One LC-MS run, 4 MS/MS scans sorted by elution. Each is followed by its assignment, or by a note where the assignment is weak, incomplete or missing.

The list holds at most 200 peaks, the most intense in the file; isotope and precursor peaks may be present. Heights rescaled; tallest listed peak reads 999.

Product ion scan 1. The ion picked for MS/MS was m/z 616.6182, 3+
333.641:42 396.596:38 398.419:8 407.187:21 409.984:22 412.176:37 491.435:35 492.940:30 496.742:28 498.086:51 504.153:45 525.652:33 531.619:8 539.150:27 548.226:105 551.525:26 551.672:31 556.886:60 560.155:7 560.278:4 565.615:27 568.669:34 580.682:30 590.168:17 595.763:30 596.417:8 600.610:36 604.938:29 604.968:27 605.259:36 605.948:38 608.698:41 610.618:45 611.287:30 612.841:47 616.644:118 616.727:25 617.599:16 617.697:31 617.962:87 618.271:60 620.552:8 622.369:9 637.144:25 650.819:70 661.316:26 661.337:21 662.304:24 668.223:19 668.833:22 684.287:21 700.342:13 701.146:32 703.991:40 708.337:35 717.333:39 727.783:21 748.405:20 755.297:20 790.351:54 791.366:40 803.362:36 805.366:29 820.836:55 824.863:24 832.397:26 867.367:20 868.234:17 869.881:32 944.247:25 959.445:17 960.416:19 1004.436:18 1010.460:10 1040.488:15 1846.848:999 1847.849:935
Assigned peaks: no assignments
Candidate peptides: not identified

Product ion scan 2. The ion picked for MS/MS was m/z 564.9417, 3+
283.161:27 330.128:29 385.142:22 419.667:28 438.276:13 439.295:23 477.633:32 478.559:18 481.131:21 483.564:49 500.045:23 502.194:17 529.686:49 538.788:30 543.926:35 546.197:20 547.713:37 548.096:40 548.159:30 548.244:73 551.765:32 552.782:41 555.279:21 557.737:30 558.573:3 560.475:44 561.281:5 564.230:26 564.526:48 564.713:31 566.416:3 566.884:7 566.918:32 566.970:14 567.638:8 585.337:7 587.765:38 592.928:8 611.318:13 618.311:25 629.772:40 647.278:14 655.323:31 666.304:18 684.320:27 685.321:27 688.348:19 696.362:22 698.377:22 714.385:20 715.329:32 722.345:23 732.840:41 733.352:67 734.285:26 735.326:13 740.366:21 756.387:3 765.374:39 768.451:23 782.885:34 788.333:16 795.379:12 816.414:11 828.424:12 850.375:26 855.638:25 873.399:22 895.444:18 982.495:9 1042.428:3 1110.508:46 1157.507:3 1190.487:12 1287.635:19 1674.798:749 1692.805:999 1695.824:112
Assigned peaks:
438.276,y3 +YKK
585.337,y4 +F
714.385,y5 +E
828.424,y6 +N
732.840,y11^2
696.362,y5-H2O
551.765,y8-H2O^2
555.279,b5-H2O
684.320,b6-H2O
1692.805,parent
Candidate peptides:
1. EVSKEEYNEFYKK, 80%

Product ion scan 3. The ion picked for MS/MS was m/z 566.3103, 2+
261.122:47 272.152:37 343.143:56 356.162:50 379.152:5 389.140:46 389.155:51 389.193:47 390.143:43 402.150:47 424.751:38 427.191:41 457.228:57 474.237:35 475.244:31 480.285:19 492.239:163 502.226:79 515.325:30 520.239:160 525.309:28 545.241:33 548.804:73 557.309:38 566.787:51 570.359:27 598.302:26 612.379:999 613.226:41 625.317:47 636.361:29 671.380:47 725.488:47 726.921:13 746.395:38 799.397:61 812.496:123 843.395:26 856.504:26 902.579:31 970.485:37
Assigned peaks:
515.325,y5
612.379,y6 +P
812.496,y8 +SL
480.285,y9^2 +F
520.239,b5
389.140,b4-H2O
502.226,b5-H2O
492.239,a5
557.309,parent-H2O^2
Candidate peptides:
1. GDFSLPGAVLR, 85%
Modifications: none
Backbone bonds with an ion: 4 of 10
Order taken from the database: G1-D2, S4-L5, G7-R11

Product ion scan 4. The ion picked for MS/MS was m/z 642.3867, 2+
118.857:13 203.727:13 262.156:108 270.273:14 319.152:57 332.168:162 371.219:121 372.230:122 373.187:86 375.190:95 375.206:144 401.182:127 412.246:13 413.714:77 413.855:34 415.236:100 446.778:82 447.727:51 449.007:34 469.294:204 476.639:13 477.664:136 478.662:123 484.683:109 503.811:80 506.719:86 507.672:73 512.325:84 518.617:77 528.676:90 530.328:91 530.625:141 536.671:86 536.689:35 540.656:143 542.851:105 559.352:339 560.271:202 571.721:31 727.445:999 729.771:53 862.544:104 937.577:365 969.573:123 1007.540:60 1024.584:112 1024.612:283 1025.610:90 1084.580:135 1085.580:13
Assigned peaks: no assignments
Candidate peptides: no peptide assigned

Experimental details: The sample derives from Nicotiana benthamiana. The study searches for host protein partners of the beet necrotic yellow vein virus silencing suppressor p14 in Nicotiana benthamiana leaves. Partners were captured by anti-Flag immunoprecipitation of transiently expressed Flag-p14 (against untagged p14) and by TurboID proximity labelling of TurboID-EYFP-p14 (against TurboID-EYFP), three biological replicates per construct, followed by LC-MS/MS. Conditions of this sample: material: leaf; treatment: TurboID-EYFP-p14 (bait); extract: streptavidin enrichment of biotinylated proteins; dose: 200 µM biotin; time: 40 h post-infiltration plus 6 h biotin; method: timsTOF Pro 2, DDA. Digestion enzyme: trypsin.